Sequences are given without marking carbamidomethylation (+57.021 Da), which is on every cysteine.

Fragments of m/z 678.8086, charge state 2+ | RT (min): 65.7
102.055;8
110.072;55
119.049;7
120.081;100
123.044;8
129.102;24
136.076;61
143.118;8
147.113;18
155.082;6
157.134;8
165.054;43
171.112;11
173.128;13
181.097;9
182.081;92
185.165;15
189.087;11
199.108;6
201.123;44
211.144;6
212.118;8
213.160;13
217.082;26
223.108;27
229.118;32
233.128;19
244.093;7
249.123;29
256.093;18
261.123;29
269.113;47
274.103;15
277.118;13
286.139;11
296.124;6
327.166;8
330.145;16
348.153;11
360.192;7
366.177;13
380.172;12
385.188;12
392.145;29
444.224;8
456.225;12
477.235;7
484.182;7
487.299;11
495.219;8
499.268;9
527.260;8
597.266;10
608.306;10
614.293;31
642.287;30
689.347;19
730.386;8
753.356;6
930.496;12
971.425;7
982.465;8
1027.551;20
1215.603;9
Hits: {"FEDIHPYSVSY": "99%"}
Chemical formula: C64H85N13O20; Theoretical neutral mass: 1355.6034 Da; Bond coverage: 6 of 10; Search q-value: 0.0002; Protein's organism: Saccharomyces cerevisiae; Measured neutral mass: 1355.603 Da; Cleavage: one end was not made by the enzyme; Residues whose order the peaks leave open: F1-E2, I4-H5, P6-S8
Ion assignments: 182.081 [y1]; 269.113 [y2]; 277.118 [b2]; 392.145 [b3]; 642.287 [b5]; 495.219 [b8++]; 971.425 [b8-H2O]; 249.123 [a2]; 614.293 [a5]; 330.145 [PYS-H2O internal]; 348.153 [PYS internal]; 366.177 [DIH internal]; 102.055 [Imm-E]; 110.072 [Imm-H]; 120.081 [Imm-F]; 136.076 [Imm-Y]

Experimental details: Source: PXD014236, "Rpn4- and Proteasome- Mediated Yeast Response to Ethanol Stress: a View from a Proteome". Species sampled: Saccharomyces cerevisiae. Conditions of this sample: medium: YPD. The protein sample was treated with trypsin for digestion. Tandem mass spectra were obtained on Q Exactive HF.